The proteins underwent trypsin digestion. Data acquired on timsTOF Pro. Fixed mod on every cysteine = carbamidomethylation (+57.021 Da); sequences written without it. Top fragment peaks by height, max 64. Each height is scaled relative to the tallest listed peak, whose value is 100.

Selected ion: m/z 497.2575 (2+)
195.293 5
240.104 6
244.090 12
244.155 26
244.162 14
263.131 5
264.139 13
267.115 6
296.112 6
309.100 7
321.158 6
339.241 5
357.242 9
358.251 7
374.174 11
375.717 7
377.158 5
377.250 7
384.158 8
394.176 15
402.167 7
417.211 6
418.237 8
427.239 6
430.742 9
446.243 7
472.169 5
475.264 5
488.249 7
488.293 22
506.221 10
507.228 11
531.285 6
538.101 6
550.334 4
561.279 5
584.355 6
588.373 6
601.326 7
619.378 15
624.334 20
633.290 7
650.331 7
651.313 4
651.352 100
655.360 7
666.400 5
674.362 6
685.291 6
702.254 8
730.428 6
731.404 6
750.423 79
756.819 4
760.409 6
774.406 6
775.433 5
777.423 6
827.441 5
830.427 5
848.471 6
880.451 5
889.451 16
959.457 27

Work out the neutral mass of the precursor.
992.500 Da, where the mass equals 2 times (m/z − 1.00728).

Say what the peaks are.
244.162 = y2 +PK, 488.293 = y4 +ML, 651.352 = y5 +Y, 750.423 = y6 +V, 375.717 = y6++, 244.090 = b2 +NE, 506.221 = b4 +VY, 488.249 = prec-H2O++, 394.176 = internal VYM

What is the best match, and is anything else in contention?
NEVYMLPK (confidence 98%)